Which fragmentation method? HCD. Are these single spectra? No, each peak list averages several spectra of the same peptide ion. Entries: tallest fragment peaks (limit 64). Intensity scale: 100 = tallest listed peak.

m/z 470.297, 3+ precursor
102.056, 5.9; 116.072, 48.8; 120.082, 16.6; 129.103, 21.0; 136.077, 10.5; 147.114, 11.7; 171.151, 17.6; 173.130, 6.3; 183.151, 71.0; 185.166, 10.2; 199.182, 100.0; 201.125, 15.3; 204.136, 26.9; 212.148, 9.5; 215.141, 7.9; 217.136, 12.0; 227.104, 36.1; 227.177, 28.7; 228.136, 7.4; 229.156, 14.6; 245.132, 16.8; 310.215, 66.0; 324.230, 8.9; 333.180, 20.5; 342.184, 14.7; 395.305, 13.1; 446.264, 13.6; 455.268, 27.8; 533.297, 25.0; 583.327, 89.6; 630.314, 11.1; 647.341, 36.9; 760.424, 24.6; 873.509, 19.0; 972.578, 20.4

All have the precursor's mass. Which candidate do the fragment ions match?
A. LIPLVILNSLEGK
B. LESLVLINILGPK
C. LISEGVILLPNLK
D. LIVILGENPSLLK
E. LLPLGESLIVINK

The peptide is LIPLVILNSLEGK (A). Matched b and y fragment ions: 11 for A, 1 for B, 2 for C, 2 for D and 4 for E.

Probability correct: 99%
Peaks accounted for:
m/z 102.056: imm. E
m/z 129.103: y1-H2O
m/z 147.114: y1
m/z 173.130: int. SL-CO
m/z 199.182: a2
m/z 201.125: int. SL
m/z 204.136: y2
m/z 227.177: b2
m/z 228.136: int. LN
m/z 310.215: int. PLV
m/z 324.230: b3
m/z 333.180: y3
m/z 446.264: y4
m/z 533.297: y5
m/z 630.314: y6-NH3
m/z 647.341: y6
m/z 760.424: y7
m/z 873.509: y8
m/z 972.578: y9